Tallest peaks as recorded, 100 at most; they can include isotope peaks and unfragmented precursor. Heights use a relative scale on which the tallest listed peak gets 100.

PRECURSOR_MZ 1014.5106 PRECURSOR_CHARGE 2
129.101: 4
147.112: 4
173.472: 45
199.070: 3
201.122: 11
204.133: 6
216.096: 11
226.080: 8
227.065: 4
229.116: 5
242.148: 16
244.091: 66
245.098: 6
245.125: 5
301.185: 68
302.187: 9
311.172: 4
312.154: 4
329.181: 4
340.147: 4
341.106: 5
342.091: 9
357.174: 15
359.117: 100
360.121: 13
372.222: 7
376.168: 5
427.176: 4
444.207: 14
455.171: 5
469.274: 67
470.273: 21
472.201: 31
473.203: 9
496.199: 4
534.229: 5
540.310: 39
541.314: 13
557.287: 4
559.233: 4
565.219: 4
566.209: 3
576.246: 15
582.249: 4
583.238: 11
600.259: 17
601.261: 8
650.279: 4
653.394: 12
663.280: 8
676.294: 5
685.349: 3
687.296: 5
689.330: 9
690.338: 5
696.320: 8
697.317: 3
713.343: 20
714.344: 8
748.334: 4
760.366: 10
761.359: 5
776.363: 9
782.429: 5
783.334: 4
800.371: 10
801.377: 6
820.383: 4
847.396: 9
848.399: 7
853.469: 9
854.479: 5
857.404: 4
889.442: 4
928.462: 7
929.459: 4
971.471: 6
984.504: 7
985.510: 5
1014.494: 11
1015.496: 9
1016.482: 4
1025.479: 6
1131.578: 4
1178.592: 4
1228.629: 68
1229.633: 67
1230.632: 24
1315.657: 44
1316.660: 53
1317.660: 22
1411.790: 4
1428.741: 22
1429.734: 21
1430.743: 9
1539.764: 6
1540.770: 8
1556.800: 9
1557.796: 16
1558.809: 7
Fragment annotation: y1 +K (147.112), y2 +G (204.133), y3 +P (301.185), y4 +A (372.222), y5 +P (469.274), y6 +A (540.310), y7 +I (653.394), y8 +E (782.429), y9 +A (853.469), y10 +M (984.504), y11 +F (1131.578), y12 +P (1228.629), y13 +S (1315.657), y14 +L (1428.741), y15 +Q (1556.800), b2 +NE (244.091), b3 +D (359.117), b4 +I (472.201), b5 +Q (600.259), b6 +L (713.343), b7 +S (800.371), y1-H2O (129.101), y11-H2O²⁺ (557.287), y15-NH3 (1539.764), b2-H2O (226.080), b2-NH3 (227.065), b3-H2O (341.106), b3-NH3 (342.091), b4-NH3 (455.171), b5-H2O (582.249), b6-NH3 (696.320), a2 (216.096), a4 (444.207), a6 (685.349), int LS (201.122), int DI (229.116), int IQ (242.148), int PF (245.125), int QLS-H2O (311.172), int QLS (329.181), int DIQ (357.174), int PFM (376.168), int PFMAE (576.246), int PFMAEI (689.330), y3+i (302.187), b3+i (360.121), y5+i (470.273), b4+i (473.203), y6+i (541.314), b5+i (601.261), int PFMAEI+i (690.338), b6-NH3+i (697.317), b6+i (714.344), b7+i (801.377), y9+i (854.479), y10+i (985.510), y12+i (1229.633), y12+2i (1230.632), y13+i (1316.660), y13+2i (1317.660), y14+i (1429.734), y14+2i (1430.743), y15-NH3+i (1540.770), y15+i (1557.796), y15+2i (1558.809)
Top hit: NEDIQLSPFMAEIAPAPGK (almost certain, 99%)
Precursor error: +1.6 ppm
Bonds covered: 17 of 18
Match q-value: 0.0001
Precursor neutral mass: 2027.007 Da
Residues whose order the peaks leave open: N1-E2

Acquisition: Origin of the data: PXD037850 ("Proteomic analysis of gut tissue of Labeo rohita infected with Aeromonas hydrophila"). Sampled organism(s): Labeo rohita. Conditions of this sample: material: intestine tissue; treatment: vehicle (PBS injection); time: 48 hours post infection. Peptides were produced with trypsin as the protease. Acquisition: HCD on Orbitrap Fusion.